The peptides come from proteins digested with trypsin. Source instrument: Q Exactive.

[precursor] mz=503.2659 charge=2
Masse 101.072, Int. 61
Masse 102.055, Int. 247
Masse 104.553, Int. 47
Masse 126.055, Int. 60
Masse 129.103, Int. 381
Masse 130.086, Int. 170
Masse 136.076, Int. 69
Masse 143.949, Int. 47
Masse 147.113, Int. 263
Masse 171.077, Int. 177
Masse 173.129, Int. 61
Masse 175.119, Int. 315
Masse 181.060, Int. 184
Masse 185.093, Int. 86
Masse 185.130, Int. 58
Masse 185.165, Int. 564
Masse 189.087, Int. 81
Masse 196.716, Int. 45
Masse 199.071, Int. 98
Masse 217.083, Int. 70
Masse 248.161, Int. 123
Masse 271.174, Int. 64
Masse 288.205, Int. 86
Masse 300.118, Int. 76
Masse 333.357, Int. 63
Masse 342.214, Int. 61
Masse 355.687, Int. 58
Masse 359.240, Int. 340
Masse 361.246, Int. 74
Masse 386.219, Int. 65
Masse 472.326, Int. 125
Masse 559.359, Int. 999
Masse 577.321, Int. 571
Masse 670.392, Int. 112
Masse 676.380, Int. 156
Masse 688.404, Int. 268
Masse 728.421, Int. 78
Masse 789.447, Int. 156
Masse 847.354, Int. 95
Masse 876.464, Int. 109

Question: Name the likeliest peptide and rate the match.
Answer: ESTESIALR
Match confidence: 99%

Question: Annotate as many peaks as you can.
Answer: 175.119: y1 +R | 288.205: y2 +L | 359.240: y3 +A | 472.326: y4 +I | 559.359: y5 +S | 688.404: y6 +E | 789.447: y7 +T | 217.083: b2 +ES | 271.174: y2-NH3 | 342.214: y3-NH3 | 670.392: y6-H2O | 386.219: y7-H2O++ | 199.071: b2-H2O | 300.118: b3-H2O | 102.055: a1 | 189.087: a2 | 185.130: int(IA)

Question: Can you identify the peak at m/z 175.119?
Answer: mz=175.119; ion=y1; description=the last residue (R), charge 1+

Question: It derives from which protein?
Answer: ATPase AAA (TPE_1255, S5ZU87, Treponema pedis), residues 430 to 438 (not unique: other genes encoding it, 2).

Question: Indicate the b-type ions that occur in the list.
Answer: b2.